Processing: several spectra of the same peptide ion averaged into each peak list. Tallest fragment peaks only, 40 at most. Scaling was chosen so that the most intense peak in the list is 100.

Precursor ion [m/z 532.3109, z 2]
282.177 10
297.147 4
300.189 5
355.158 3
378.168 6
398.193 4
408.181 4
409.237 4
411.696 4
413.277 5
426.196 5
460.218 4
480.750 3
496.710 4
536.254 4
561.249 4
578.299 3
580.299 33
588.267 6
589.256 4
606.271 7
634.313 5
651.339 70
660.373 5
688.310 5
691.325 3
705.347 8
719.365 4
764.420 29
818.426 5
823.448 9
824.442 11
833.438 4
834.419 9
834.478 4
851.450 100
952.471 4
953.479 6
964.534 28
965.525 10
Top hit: VLSLAGNYVK, very strong, 99%
Mods: none; Calculated mass: 1062.6073 Da; Cleavages seen: 7 of 9
Peak labels: 851.45 = y8+ | 651.34 = y6+ | 580.30 = y5+ | 764.42 = y7+ | 964.53 = y9+ | 282.18 = b3-H2O+ | 965.53 = y9+ M+1 | 834.42 = y8-NH3+ | 300.19 = b3+ | 818.43 = b8+ | 634.31 = y6-NH3+ | 413.28 = b4+ | 409.24 = y3+ | 833.44 = y8-H2O+

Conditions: The sample derives from Zea mays. The fragmentation method was CID.